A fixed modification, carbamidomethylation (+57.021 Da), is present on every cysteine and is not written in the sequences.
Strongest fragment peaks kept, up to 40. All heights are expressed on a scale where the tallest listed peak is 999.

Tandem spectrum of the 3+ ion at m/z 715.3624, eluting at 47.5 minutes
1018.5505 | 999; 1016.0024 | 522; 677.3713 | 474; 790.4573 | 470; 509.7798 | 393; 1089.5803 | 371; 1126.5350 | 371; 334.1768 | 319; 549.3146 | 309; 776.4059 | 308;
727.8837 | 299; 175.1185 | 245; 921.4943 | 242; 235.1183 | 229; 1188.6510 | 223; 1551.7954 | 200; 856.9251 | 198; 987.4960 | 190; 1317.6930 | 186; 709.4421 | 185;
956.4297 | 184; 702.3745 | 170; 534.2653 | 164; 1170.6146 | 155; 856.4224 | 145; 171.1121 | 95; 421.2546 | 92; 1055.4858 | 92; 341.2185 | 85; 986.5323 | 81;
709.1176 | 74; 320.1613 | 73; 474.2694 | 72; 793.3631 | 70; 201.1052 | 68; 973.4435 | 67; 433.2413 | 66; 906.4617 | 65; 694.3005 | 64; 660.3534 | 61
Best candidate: LGYVCPHEVAPMLQQFVR (prob. 99%)
Theoretical neutral mass: 2143.0707 Da
Precursor mass error: -2.5 ppm
Source protein: Importin N-terminal domain-containing protein (NEZAVI_LOCUS4972, A0A9P0H4T0)
Stretches of unproven order: F16-V17
Annotation: y1+ +R 175.1185, y3+ +FV 421.2546, y4+ +Q 549.3146, y5+ +Q 677.3713, y6+ +L 790.4573, y7+ +M 921.4943, y8+ +P 1018.5505, y8++ 509.7798, y9+ +A 1089.5803, y10+ +V 1188.6510, y11+ +E 1317.6930, y12++ +H 727.8837, y13+ +P 1551.7954, y13++ 776.4059, y14++ +C 856.4224, y16++ +YV 987.4960, y17++ +G 1016.0024, b2+ +LG 171.1121, b3+ +Y 334.1768, b4+ +V 433.2413, b8+ 956.4297, b9+ +V 1055.4858, b10+ +A 1126.5350, y5-NH3+ 660.3534, internal-PH 235.1183, internal-GYV 320.1613, internal-PHEVA 534.2653, y14++ isotope 856.9251

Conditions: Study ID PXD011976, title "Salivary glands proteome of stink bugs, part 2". Species sampled: Nezara viridula. Sample conditions: material: salivary glands; sex and stage: mature female; extract: soluble protein extract, trypsin digest. Protease for the digest: trypsin. Acquisition was done on Q Exactive Plus.